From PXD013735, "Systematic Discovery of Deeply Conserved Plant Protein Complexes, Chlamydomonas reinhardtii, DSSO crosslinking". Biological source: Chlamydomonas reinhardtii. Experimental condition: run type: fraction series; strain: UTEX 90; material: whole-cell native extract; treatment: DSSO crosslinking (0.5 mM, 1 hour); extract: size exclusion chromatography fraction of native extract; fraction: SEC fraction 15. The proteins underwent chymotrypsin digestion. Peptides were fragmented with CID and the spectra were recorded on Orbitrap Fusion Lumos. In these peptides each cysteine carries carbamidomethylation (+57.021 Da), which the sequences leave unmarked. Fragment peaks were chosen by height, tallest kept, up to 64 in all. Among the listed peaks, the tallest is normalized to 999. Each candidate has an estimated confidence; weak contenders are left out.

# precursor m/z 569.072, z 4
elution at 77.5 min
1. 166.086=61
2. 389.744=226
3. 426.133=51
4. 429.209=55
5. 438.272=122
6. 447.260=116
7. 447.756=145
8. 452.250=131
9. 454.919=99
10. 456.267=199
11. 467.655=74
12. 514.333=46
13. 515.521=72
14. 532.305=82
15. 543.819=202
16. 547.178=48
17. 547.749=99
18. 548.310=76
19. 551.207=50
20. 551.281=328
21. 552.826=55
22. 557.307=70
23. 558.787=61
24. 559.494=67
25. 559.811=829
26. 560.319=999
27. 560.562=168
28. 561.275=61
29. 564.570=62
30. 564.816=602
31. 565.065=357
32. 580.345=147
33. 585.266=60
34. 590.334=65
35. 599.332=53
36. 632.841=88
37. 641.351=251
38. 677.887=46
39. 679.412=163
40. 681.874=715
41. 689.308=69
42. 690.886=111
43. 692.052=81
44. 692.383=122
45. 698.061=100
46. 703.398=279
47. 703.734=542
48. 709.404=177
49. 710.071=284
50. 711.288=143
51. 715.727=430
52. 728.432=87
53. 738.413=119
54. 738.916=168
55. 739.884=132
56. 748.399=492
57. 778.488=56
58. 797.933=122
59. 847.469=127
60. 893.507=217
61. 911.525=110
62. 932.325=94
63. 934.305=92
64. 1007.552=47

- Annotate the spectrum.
  y1+ 166.09, y7++ 389.74, b4+ 429.21, y8++ 447.26, b8-NH3++ 447.76, y4+ 452.25, y12+++ 454.92, b8++ 456.27, b10++ 548.31, b5+ 557.31, p-H2O++++ 564.57, p-NH3++++ 564.82, p-NH3++++ 13C 565.07, y5+ 580.35, internal PSWVD 585.27, b11-NH3++ 632.84, b11++ 641.35, y6+ 679.41, y12++ 681.87, b12++ 690.89, y18+++ 692.05, y18+++ 13C 692.38, b19+++ 703.40, b19+++ 13C 703.73, y19+++ 715.73, y13++ 738.41, y13++ 13C 738.92, b13-NH3++ 739.88, b13++ 748.40, y7+ 778.49, b14++ 797.93, b15++ 847.47, y8+ 893.51, b8+ 911.53

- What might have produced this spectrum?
  KANDKIQLPSWVDVVKTGKF
Match confidence: high, 99%

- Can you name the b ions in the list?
  b4, b5, b8, b10, b11, b12, b13, b14, b15 and b19.

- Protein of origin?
  Small ribosomal subunit protein eS19 (CHLRE_02g106600v5, A8I403), residues 26 to 45.

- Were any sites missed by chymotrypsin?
  1 skipped, after W11.

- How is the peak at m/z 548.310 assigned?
  The ion b10++ gives the peak at m/z 548.310; it corresponds to the first 10 residues (KANDKIQLPS), charge 2+.